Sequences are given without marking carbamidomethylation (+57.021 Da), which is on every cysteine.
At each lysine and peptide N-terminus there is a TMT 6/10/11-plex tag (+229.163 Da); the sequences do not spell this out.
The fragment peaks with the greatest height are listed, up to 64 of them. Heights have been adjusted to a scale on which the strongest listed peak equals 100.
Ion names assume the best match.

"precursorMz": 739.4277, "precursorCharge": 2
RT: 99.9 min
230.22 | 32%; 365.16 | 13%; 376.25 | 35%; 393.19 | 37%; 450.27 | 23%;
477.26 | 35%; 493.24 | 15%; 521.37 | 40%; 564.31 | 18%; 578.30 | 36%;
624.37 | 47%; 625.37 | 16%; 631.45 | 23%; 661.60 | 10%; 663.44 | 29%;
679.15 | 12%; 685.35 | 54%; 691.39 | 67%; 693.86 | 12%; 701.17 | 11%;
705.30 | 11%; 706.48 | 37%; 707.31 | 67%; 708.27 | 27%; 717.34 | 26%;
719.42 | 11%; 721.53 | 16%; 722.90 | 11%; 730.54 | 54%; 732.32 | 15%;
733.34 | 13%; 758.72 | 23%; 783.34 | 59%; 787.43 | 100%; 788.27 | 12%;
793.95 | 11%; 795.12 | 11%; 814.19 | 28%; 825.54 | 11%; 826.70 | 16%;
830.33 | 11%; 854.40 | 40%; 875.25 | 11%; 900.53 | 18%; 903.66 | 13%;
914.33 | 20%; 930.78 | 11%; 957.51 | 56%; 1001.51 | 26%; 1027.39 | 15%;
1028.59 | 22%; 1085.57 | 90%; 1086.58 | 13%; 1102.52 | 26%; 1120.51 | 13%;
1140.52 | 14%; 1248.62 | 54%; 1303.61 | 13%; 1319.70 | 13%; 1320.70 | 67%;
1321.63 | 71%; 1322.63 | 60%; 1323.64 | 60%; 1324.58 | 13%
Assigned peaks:
365.16,a1
376.25,y1
393.19,b1
450.27,b2
477.26,y2
493.24,a3
521.37,b3
578.30,b4
624.37,y3
625.37,y3 iso1
691.39,b5
730.54,parent-H2O 2+
787.43,y4
788.27,y4 iso1
854.40,b6
900.53,y5
957.51,y6
1001.51,b7
1028.59,y7
1085.57,y8
1086.58,y8 iso1
1102.52,b8
Sequence: YGAGIYFTK, very high
Modifications: only the fixed ones
Formula: C66[13C]8H110N12[15N]2O17
Monoisotopic mass: 1476.8382 Da
Precursor error: +1.8 ppm
Backbone bonds with an ion: 8 of 8
Protein: Protein mono-ADP-ribosyltransferase PARP9 (PARP9, Q8IXQ6)
Species: Homo sapiens
Precursor neutral mass: 1476.841 Da

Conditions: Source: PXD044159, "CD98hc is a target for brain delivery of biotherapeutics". Species: Homo sapiens. The digest was prepared with trypsin. Spectra were acquired by CID fragmentation; the instrument was Orbitrap Fusion. Low-resolution MS/MS; allow 0.5 m/z on fragment masses.